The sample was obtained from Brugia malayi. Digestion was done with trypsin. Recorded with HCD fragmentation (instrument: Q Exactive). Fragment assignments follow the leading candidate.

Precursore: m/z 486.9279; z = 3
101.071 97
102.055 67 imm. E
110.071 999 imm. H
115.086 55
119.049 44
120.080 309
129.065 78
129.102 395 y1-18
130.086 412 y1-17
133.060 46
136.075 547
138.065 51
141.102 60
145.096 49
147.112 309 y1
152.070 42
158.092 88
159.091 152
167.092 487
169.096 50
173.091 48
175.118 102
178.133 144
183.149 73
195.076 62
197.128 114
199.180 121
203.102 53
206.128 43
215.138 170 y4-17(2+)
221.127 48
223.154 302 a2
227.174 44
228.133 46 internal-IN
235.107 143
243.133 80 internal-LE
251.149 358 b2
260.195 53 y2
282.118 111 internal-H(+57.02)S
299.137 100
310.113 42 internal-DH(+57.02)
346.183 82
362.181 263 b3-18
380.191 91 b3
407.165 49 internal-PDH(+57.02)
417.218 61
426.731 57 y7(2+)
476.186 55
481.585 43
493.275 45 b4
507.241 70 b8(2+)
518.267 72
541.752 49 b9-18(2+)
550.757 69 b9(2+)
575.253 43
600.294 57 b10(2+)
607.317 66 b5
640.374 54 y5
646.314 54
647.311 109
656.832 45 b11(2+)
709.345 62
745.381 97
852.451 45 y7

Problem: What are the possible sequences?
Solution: HLEINPDH(+57.02)SVIK
P(correct): 90%